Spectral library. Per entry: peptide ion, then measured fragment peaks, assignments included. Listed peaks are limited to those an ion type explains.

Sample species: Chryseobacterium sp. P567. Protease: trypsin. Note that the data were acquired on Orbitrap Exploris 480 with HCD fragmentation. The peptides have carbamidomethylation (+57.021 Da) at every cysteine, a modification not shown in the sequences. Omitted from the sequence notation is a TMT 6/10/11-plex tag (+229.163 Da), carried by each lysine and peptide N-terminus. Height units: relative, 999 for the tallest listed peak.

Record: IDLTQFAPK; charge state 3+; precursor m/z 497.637
120.081 = 828 "immonium F", 212.103 = 32 "int(TQ-H2O)", 230.113 = 18 "int(TQ)"
230.170 = 153 "tag ion", 237.168 = 262 "y2++", 315.259 = 21 "a1+"
343.254 = 38 "b1+", 376.276 = 272 "y1+", 458.281 = 319 "b2+"
473.328 = 999 "y2+", 543.369 = 22 "a3+", 544.366 = 109 "y3+"
571.365 = 260 "b3+", 644.418 = 24 "a4+", 654.402 = 231 "b4-H2O+"
672.413 = 192 "b4+", 691.434 = 64 "y4+", 772.476 = 87 "a5+"
782.460 = 73 "b5-H2O+", 800.470 = 467 "b5+", 919.545 = 24 "a6+"
947.540 = 43 "b6+"
Estimated confidence: 99%

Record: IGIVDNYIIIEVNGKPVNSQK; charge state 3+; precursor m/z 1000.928
136.075 = 177 "immonium Y", 230.170 = 999 "tag ion", 315.258 = 179 "a1+"
343.254 = 204 "b1+", 376.275 = 215 "y1+", 400.275 = 174 "b2+"
485.364 = 90 "a3+", 504.335 = 61 "y2+", 513.359 = 233 "b3+"
591.365 = 110 "y3+", 612.428 = 138 "b4+", 629.898 = 63 "y7++"
658.407 = 121 "y8++", 705.410 = 134 "y4+", 715.430 = 72 "y9++"
715.932 = 97 "y9++ isotope", 727.453 = 337 "b5+", 764.963 = 101 "y10++"
829.483 = 55 "y11++", 841.495 = 225 "b6+", 884.502 = 54 "y6-NH3+"
886.025 = 82 "y12++", 901.528 = 788 "y6+", 942.571 = 85 "y13++"
976.567 = 66 "a7+", 995.255 = 236 "prec-NH3+++", 999.112 = 49 "y14++"
1004.559 = 313 "b7+", 1050.625 = 280 "b15++", 1080.639 = 38 "y15++"
1117.644 = 264 "b8+", 1137.667 = 76 "y16++", 1138.163 = 126 "y16++ isotope"
1195.174 = 46 "y17++", 1230.728 = 197 "b9+", 1315.809 = 81 "y8+"
1329.764 = 40 "y20++", 1330.265 = 117 "y20++ isotope", 1343.811 = 109 "b10+"
1429.855 = 116 "y9+", 1472.850 = 65 "b11+", 1528.918 = 42 "y10+"
1657.958 = 78 "y11+", 1771.048 = 45 "y12+"
Estimated confidence: 99%

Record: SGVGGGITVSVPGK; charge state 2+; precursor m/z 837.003
230.170 = 446 "tag ion", 289.207 = 40 "a1+", 317.202 = 99 "b1+"
374.224 = 114 "b2+", 376.276 = 147 "y1+", 433.297 = 33 "y2+"
445.297 = 103 "a3+", 473.292 = 131 "b3+", 530.313 = 37 "b4+"
530.350 = 999 "y3+", 587.334 = 46 "b5+", 629.418 = 84 "y4+"
644.356 = 122 "b6+", 716.450 = 136 "y5+", 729.446 = 79 "a7+"
757.440 = 139 "b7+", 815.515 = 58 "y6+", 840.474 = 27 "b8-H2O+"
858.486 = 128 "b8+", 916.565 = 67 "y7+", 917.567 = 72 "y7+ isotope"
929.557 = 25 "a9+", 939.546 = 30 "b9-H2O+", 957.555 = 102 "b9+"
958.558 = 105 "b9+ isotope", 1026.577 = 83 "b10-H2O+", 1027.579 = 93 "b10-H2O+ isotope"
1044.587 = 195 "b10+", 1045.590 = 232 "b10+ isotope", 1115.661 = 30 "a11+"
1125.647 = 80 "b11-H2O+", 1143.658 = 106 "b11+", 1200.714 = 31 "y11+"
Estimated confidence: 99%

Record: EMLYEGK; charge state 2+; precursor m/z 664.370
136.076 = 51 "immonium Y", 230.170 = 999 "tag ion", 331.218 = 261 "a1+"
359.213 = 661 "b1+", 376.276 = 241 "y1+", 433.297 = 578 "y2+"
462.258 = 141 "a2+", 490.253 = 647 "b2+", 544.330 = 42 "y3-H2O+"
562.339 = 364 "y3+", 575.341 = 133 "a3+", 603.337 = 566 "b3+"
655.364 = 114 "prec-H2O++", 725.402 = 590 "y4+", 738.407 = 83 "a4+"
766.399 = 348 "b4+", 838.485 = 299 "y5+", 867.447 = 72 "a5+"
895.442 = 354 "b5+", 952.463 = 100 "b6+", 969.526 = 413 "y6+"
Estimated confidence: 99%

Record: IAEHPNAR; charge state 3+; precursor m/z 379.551
110.071 = 999 "immonium H", 112.087 = 21 "immonium R-NH3", 158.092 = 43 "y1-NH3+"
175.119 = 132 "y1+", 212.103 = 59 "int(PN)", 220.616 = 27 "y4-NH3++"
229.129 = 183 "y4++", 230.170 = 260 "tag ion", 246.156 = 47 "y2+"
283.140 = 28 "int(PNA)", 297.660 = 15 "y5++", 315.259 = 53 "a1+"
340.700 = 47 "b4++", 343.172 = 45 "y3-NH3+", 343.254 = 106 "b1+"
360.199 = 171 "y3+", 386.296 = 28 "a2+", 414.292 = 202 "b2+"
440.225 = 64 "y4-NH3+", 457.252 = 559 "y4+", 515.339 = 144 "a3+"
543.334 = 522 "b3+", 594.309 = 23 "y5+", 652.397 = 40 "a4+"
680.393 = 36 "b4+", 794.392 = 18 "y7+"
Estimated confidence: 99%

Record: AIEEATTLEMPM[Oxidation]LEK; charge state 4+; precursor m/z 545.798
155.081 = 44 "int(AT-H2O)", 173.092 = 39 "int(AT)", 175.108 = 46 "int(TT-CO)"
185.092 = 152 "int(TT-H2O)", 187.144 = 211 "int(TL-CO)", 203.102 = 45 "int(TT)"
215.139 = 228 "int(TL)", 230.170 = 217 "tag ion", 243.134 = 172 "int(IE)"
244.158 = 44 "y2-H2O++", 245.095 = 370 "int(PM[Oxidation])", 273.213 = 50 "a1+"
301.208 = 170 "b1+", 344.182 = 132 "int(TLE)", 358.179 = 53 "int(PM[Oxidation]L)"
376.276 = 733 "y1+", 386.296 = 61 "a2+", 399.751 = 276 "y5-CH4SO++"
414.292 = 366 "b2+", 422.741 = 54 "y5-H2O++", 431.749 = 668 "y5++"
445.230 = 45 "int(TTLE)", 465.268 = 45 "y6-CH4SO++", 487.308 = 126 "y2-H2O+"
497.269 = 75 "y6++", 505.319 = 779 "y2+", 515.341 = 65 "a3+"
543.334 = 651 "b3+", 618.403 = 685 "y3+", 644.382 = 148 "a4+"
672.377 = 999 "b4+", 701.440 = 151 "y4-CH4SO+", 715.419 = 66 "a5+"
743.413 = 457 "b5+", 765.437 = 100 "y4+", 798.492 = 402 "y5-CH4SO+"
826.449 = 141 "b6-H2O+", 844.462 = 85 "b6+", 862.490 = 247 "y5+"
927.498 = 128 "b7-H2O+", 929.529 = 50 "y6-CH4SO+", 945.510 = 59 "b7+"
1169.624 = 45 "b9-H2O+"
Estimated confidence: 99%